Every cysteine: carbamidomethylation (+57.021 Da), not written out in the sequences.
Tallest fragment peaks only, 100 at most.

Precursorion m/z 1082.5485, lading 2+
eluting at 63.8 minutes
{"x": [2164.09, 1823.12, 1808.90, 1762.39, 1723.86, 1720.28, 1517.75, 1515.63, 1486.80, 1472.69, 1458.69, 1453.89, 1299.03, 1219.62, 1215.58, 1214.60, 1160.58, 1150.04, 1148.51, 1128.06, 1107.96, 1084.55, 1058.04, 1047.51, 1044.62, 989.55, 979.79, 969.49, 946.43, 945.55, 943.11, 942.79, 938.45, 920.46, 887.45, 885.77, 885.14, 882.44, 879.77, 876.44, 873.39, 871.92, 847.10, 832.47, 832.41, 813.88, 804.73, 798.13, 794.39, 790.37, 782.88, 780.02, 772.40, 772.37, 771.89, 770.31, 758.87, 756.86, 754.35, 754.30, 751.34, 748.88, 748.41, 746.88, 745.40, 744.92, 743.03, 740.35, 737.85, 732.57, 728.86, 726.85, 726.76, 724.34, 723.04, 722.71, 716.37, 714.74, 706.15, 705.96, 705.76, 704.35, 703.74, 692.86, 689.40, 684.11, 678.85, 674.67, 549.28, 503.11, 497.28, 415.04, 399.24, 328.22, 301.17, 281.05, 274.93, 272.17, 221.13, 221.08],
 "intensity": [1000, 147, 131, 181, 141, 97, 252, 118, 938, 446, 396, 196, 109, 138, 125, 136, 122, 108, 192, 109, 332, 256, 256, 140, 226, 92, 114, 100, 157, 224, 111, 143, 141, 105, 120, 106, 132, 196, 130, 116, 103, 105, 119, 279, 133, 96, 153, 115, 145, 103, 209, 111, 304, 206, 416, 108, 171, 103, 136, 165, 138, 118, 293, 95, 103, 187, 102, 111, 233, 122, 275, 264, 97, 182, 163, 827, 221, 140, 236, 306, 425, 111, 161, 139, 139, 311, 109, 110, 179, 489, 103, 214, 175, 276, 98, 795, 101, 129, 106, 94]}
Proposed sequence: TFFGPQGGIVLTNNEELAEK (very likely, 90%)
Formula: C97H150N24O32
Precursor mass error: -1.1 ppm
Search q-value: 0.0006
Taxon: Cuniculiplasma divulgatum
Order taken from the database: T1-Q6, G7-V10, N14-K20
Fragment annotation: y7 = 832.41; y8 +N = 946.43; y9 +T = 1047.51; y10 +L = 1160.58; y14 = 1486.80; y17-NH3^2 = 876.44; b9-H2O = 887.45; a2 = 221.13; prec = 2164.09

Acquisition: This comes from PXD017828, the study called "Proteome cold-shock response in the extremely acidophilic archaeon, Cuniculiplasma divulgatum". Source organism: Cuniculiplasma divulgatum. The sample: strain: S5 (JCM 30642T); material: cells; medium: modified DSMZ medium 88. Protein digestion was performed with trypsin.